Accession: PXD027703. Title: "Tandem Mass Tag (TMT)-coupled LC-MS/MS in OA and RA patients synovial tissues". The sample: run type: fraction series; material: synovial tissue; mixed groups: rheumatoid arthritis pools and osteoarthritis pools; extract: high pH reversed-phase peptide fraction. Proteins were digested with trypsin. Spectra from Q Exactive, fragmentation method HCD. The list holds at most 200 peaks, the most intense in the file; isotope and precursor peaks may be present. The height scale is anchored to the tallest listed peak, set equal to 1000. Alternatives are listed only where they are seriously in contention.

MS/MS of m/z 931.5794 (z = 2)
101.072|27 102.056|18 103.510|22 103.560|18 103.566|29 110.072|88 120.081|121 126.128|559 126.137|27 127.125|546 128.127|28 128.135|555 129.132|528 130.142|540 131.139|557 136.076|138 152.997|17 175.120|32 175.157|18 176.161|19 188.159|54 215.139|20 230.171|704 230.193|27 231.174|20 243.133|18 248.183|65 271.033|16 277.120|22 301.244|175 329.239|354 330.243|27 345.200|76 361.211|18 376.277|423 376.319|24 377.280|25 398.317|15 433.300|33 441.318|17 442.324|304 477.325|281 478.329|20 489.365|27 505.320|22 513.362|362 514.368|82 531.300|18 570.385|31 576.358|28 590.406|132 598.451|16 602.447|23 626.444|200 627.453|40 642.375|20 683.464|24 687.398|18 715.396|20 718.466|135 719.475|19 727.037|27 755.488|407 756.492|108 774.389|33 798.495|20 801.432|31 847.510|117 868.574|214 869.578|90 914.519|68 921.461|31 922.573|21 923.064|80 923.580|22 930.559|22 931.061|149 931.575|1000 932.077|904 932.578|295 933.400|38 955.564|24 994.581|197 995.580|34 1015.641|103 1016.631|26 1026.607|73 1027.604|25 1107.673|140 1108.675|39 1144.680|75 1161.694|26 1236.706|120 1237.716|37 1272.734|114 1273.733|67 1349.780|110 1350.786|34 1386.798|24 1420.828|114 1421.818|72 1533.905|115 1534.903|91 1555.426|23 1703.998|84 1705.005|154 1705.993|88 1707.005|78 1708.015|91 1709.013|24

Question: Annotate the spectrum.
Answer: precursor^2 = 931.575 | precursor^2 13C = 932.077 | intact tag = 230.171 | tag reporter = 126.128 | tag reporter = 131.139 | tag reporter = 128.135 | tag reporter = 127.125 | tag reporter = 130.142 | tag reporter = 129.132 | y1 = 376.277 | b5 = 755.488 | b3 = 513.362 | b1 = 329.239 | b2 = 442.324 | precursor^2 13C2 = 932.578 | y2 = 477.325 | b6 = 868.574 | b4 = 626.444 | y6 = 994.581 | a1 = 301.244 | y7 = 1107.673 | y4 = 718.466 | y3 = 590.406 | imm. F = 120.081 | y8 = 1236.706 | y5 = 847.510 | y11 = 1533.905 | b9 = 1272.734 | y10 = 1420.828 | y9 = 1349.780 | b5 13C = 756.492 | b7 = 1015.641 | y11 13C = 1534.903 | b6 13C = 869.578 | b3 13C = 514.368 | precursor-17^2 = 923.064 | b8 = 1144.680 | b9 13C = 1273.733 | b4 13C = 627.453 | y7 13C = 1108.675 | y8 13C = 1237.716 | y6 13C = 995.580 | y9 13C = 1350.786 | tag reporter = 128.127 | imm. Q = 101.072 | b1 13C = 330.243 | y1 13C = 377.280 | FE internal = 277.120 | precursor-18^2 = 922.573 | intact tag 13C = 231.174 | y2 13C = 478.329 | IT internal = 215.139 | y4 13C = 719.475 | imm. E = 102.056 | LE internal = 243.133 | a4 = 598.451

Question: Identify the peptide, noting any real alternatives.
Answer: [TMT6plex]-VLALELFEQITK[TMT6plex] - 0.99

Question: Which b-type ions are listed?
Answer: b1, b2, b3, b4, b5, b6, b7, b8 and b9.

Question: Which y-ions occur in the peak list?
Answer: y1, y2, y3, y4, y5, y6, y7, y8, y9, y10 and y11.

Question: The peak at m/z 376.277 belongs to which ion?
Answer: The ion y1 gives the peak at m/z 376.277; it corresponds to the last residue (K), charge 1+.